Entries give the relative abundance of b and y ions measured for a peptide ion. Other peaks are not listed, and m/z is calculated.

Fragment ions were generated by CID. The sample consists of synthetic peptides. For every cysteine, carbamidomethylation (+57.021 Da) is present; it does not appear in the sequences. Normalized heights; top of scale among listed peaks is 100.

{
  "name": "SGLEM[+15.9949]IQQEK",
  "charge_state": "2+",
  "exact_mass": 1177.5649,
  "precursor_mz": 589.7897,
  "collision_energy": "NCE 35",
  "MZ": [258.145,276.155,323.182,387.187,396.700,404.214,461.221,517.763,532.273,534.223,546.274,645.357,647.307,775.365,792.392,903.424,921.435,1032.467,1034.519,1091.540],
  "ab": [28,20,1,54,3,61,17,69,97,30,7,75,50,57,100,34,71,33,4,1],
  "ann": ["b3","y2","y5^2","b4","y6^2","y3","y7^2","y8^2","y4","b5","y9^2","y5","b6","b7","y6","b8","y7","b9","y8","y9"]
}

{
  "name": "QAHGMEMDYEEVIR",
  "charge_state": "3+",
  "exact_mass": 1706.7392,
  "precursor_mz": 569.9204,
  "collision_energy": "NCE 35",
  "MZ": [169.085,175.119,194.139,200.103,258.661,263.116,288.203,323.182,327.637,337.162,387.271,393.157,394.183,404.714,450.671,462.227,516.314,525.224,527.747,532.202,592.269,596.724,645.357,654.266,661.245,686.300,710.779,754.829,767.321,785.307,790.348,808.420,900.334,923.447,1054.487,1063.397,1183.530,1192.440,1321.482,1420.551],
  "ab": [1,12,1,1,1,1,32,6,3,3,50,11,2,33,56,19,100,9,11,77,1,86,93,17,55,3,48,2,39,15,8,39,34,21,2,9,1,1,1,1],
  "ann": ["b3^2","y1","y3^2","b2","y4^2","b5^2","y2","y5^2","b6^2","b3","y3","b7^2","b4","y6^2","b8^2","y7^2","y4","b5","y8^2","b9^2","y9^2","b10^2","y5","b6","b11^2","y11^2","b12^2","y12^2","b13^2","b7","y13^2","y6","b8","y7","y8","b9","y9","b10","b11","b12"]
}

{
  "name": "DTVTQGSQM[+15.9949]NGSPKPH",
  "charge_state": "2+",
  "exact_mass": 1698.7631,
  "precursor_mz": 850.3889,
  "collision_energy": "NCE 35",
  "MZ": [253.130,316.150,381.224,417.198,442.208,478.277,545.257,565.309,578.264,602.278,622.331,642.294,689.310,692.817,724.328,736.374,742.352,772.854,792.875,817.369,883.409,964.404,1011.468,1078.447,1098.500,1135.468,1155.521,1222.500,1283.580,1319.553,1384.627,1447.648,1483.696,1544.701],
  "ab": [19,4,5,10,1,56,4,17,5,8,21,18,4,92,3,29,32,5,48,13,19,6,10,6,26,8,100,24,15,1,13,14,1,2],
  "ann": ["y2","b3","y3","b4","y8^2","y4","b5","y5","y11^2","b6","y6","y12^2","b7","y13^2","b14^2","y7","y14^2","b15^2","y15^2","b8","y8","b9","y9","b10","y10","b11","y11","b12","y12","b13","y13","b14","y14","b15"]
}

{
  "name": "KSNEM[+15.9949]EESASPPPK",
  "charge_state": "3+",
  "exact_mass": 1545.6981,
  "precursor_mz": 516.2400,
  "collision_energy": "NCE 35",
  "MZ": [147.113,171.113,216.134,219.639,244.166,263.155,298.674,303.631,330.177,341.218,342.190,368.153,432.674,438.271,459.220,471.232,476.190,511.708,525.303,544.750,555.224,596.340,603.751,606.255,609.271,652.277,666.293,683.372,700.804,709.809,735.298,812.415,864.340,941.457,951.372,1022.410,1109.442],
  "ab": [1,1,2,9,7,10,6,3,2,16,21,14,100,86,9,4,49,2,88,4,91,35,4,12,2,9,10,62,10,1,15,4,20,1,5,5,2],
  "ann": ["y1","y3^2","b2","y4^2","y2","y5^2","y6^2","b5^2","b3","y3","y7^2","b6^2","b7^2","y4","b4","y9^2","b8^2","b9^2","y5","y10^2","b10^2","y6","b11^2","b5","y11^2","b12^2","y12^2","y7","b13^2","y13^2","b6","y8","b7","y9","b8","b9","b10"]
}

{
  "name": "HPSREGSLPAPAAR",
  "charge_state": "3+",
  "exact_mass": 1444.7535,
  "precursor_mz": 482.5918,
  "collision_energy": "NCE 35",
  "MZ": [159.100,175.119,207.627,235.119,239.630,243.145,246.156,291.672,304.151,317.193,348.214,376.178,414.246,420.240,478.252,484.762,485.283,516.765,562.812,565.291,582.336,600.810,606.328,636.328,654.855,664.316,695.420,751.348,782.452,839.473,864.432,968.516,1032.522,1124.617,1200.612],
  "ab": [1,3,2,7,1,1,1,11,2,1,1,4,17,1,1,1,1,5,2,1,24,3,19,4,100,1,1,1,1,1,5,1,1,1,1],
  "ann": ["y3^2","y1","y4^2","b2","b4^2","y5^2","y2","y6^2","b5^2","y3","y7^2","b7^2","y4","y9^2","b4","y10^2","y5","b10^2","y11^2","b11^2","y6","b12^2","y12^2","b13^2","y13^2","b6","y7","b7","y8","y9","b8","y10","b10","y11","b12"]
}

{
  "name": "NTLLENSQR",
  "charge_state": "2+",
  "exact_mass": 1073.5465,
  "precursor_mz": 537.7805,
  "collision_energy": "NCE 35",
  "MZ": [175.119,216.098,303.178,317.151,329.182,373.693,390.210,430.235,442.266,480.759,504.252,571.309,633.295,685.352,746.379,772.384,859.463,900.442,960.511],
  "ab": [3,31,5,1,38,1,10,9,32,7,26,12,71,5,100,4,55,5,1],
  "ann": ["y1","b2","y2","y5^2","b3","y6^2","y3","y7^2","b4","y8^2","y4","b5","y5","b6","y6","b7","y7","b8","y8"]
}

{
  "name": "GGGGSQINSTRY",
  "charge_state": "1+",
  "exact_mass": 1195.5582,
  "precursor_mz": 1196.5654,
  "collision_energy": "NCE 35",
  "MZ": [338.182,439.230,444.184,526.262,557.268,640.305,671.311,753.389,758.343,859.390,881.448,968.480,1015.492,1025.501,1082.522,1139.544],
  "ab": [2,8,3,16,11,14,8,17,7,7,16,10,100,11,17,3],
  "ann": ["y2","y3","b6","y4","b7","y5","b8","y6","b9","b10","y7","y8","b11","y9","y10","y11"]
}

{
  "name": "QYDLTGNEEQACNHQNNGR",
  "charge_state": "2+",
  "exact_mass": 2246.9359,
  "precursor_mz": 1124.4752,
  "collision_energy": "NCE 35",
  "MZ": [346.183,407.156,460.226,520.240,535.731,588.285,599.760,621.288,664.281,678.309,725.344,728.803,785.824,792.352,814.335,830.836,839.387,864.859,921.395,921.401,978.914,999.417,1008.909,1037.419,1050.438,1060.446,1070.454,1178.496,1198.513,1249.533,1327.556,1409.564,1456.598,1570.641,1627.663,1660.666,1728.710,1788.724,1841.794],
  "ab": [2,1,15,3,1,27,1,6,1,1,30,6,2,1,15,2,29,14,100,100,30,34,3,1,3,16,38,1,31,1,22,2,7,3,17,6,6,1,1],
  "ann": ["y3","b3","y4","b4","y9^2","y5","y10^2","b5","y11^2","b6","y6","y12^2","y13^2","b7","y14^2","b14^2","y7","y15^2","b8","y16^2","y17^2","y8","b17^2","b18^2","b9","y18^2","y9","b10","y10","b11","y11","b12","y12","y13","y14","b14","y15","b15","y16"]
}

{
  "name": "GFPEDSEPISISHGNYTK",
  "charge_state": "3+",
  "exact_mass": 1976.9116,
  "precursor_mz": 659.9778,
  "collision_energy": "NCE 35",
  "MZ": [205.097,206.116,248.160,302.150,360.177,403.693,411.224,431.193,460.235,503.751,525.267,546.219,560.293,582.288,608.820,633.251,673.341,698.823,716.857,719.347,762.294,774.370,784.355,806.379,838.892,859.347,865.886,887.418,916.410,919.463,960.952,972.431,1006.495,1059.463,1119.579,1172.547,1216.632,1259.579,1432.707],
  "ab": [2,1,1,1,1,1,1,1,1,1,1,1,1,1,2,1,3,1,6,1,1,10,1,1,10,1,1,100,1,1,1,1,1,1,1,1,1,1,1],
  "ann": ["b2","y3^2","y2","b3","y6^2","y7^2","y3","b4","y8^2","y9^2","y4","b5","y10^2","y5","y11^2","b6","y12^2","b13^2","y13^2","y6","b7","y14^2","b15^2","y7","y15^2","b8","b16^2","y16^2","b17^2","y8","y17^2","b9","y9","b10","y10","b11","y11","b12","y13"]
}

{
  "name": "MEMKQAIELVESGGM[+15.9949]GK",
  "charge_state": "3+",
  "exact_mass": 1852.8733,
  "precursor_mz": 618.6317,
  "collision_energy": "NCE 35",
  "MZ": [204.134,204.599,233.110,261.090,341.147,351.170,360.164,390.681,392.131,408.191,416.706,447.223,465.213,481.228,511.745,520.226,537.770,552.245,568.287,587.304,648.284,651.825,667.835,681.287,695.341,719.321,723.852,731.882,752.363,780.356,797.402,825.880,832.406,854.391,861.924,893.440,961.448,1022.482,1074.532,1173.601,1206.604],
  "ab": [3,3,1,2,2,3,2,7,2,20,3,8,68,17,4,2,51,54,3,77,8,69,1,87,100,11,15,1,6,24,7,34,9,9,3,4,13,3,14,2,1],
  "ann": ["y2","y4^2","y5^2","b2","y7^2","y3","b6^2","y8^2","b3","y4","b7^2","y9^2","y5","b8^2","y10^2","b4","b9^2","y6","y11^2","b10^2","b5","b11^2","y13^2","y7","b12^2","b6","b13^2","y14^2","b14^2","y8","y15^2","b15^2","b7","b16^2","y16^2","y9","b8","y10","b9","b10","y12"]
}

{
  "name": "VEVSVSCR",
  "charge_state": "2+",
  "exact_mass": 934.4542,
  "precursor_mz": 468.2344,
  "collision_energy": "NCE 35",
  "MZ": [175.119,229.118,261.129,328.187,335.150,354.179,415.219,418.700,422.182,514.287,521.250,601.319,608.282,707.350,761.350,836.393],
  "ab": [2,59,1,23,5,10,10,4,46,15,17,2,59,100,1,3],
  "ann": ["y1","b2","y4^2","b3","y2","y6^2","b4","y7^2","y3","b5","y4","b6","y5","y6","b7","y7"]
}

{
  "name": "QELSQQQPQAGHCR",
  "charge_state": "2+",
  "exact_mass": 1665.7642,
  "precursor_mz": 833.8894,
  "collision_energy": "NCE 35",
  "MZ": [258.108,335.150,371.193,413.193,458.225,472.209,477.222,529.230,541.251,586.283,600.267,605.281,648.797,705.339,714.342,728.326,769.860,825.378,842.400,939.453,953.437,1067.512,1081.496,1138.549,1195.570,1209.554,1296.586,1332.629,1409.670,1492.660,1538.713],
  "ab": [1,2,1,1,1,2,1,4,1,1,3,1,2,4,1,1,1,100,1,1,5,1,3,1,1,1,1,1,1,1,1],
  "ann": ["b2","y2","b3","y7^2","b4","y3","y8^2","y4","y9^2","b5","y5","y10^2","y11^2","y12^2","b6","y6","y13^2","y7","b7","b8","y8","b9","y9","b10","b11","y10","y11","b12","y12","b13","y13"]
}

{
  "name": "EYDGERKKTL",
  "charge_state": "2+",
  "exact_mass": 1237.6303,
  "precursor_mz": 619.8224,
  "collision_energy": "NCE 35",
  "MZ": [233.150,293.113,323.224,361.245,387.745,408.140,416.256,465.162,473.769,489.340,503.751,554.275,555.301,594.204,645.441,750.305,774.483,831.505,878.400,946.532,1006.495,1107.543],
  "ab": [8,3,3,9,1,9,94,21,100,8,43,23,63,4,22,5,1,35,14,26,7,1],
  "ann": ["y2","b2","y5^2","y3","y6^2","b3","y7^2","b4","y8^2","y4","b8^2","b9^2","y9^2","b5","y5","b6","y6","y7","b7","y8","b8","b9"]
}

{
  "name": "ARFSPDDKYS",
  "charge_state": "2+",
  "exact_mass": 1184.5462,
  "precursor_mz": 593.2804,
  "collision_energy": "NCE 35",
  "MZ": [228.146,269.113,280.153,314.135,337.666,375.214,395.180,397.208,459.227,462.246,479.711,512.235,540.759,557.762,559.299,627.262,674.326,724.315,789.353,811.347,917.448,958.415,1080.511,1114.516],
  "ab": [3,15,1,1,1,2,1,8,4,26,1,21,100,1,1,1,52,4,44,1,47,2,1,1],
  "ann": ["b2","y2","b5^2","y5^2","b6^2","b3","b7^2","y3","b8^2","b4","y8^2","y4","b9^2","y9^2","b5","y5","b6","y6","b7","y7","b8","y8","b9","y9"]
}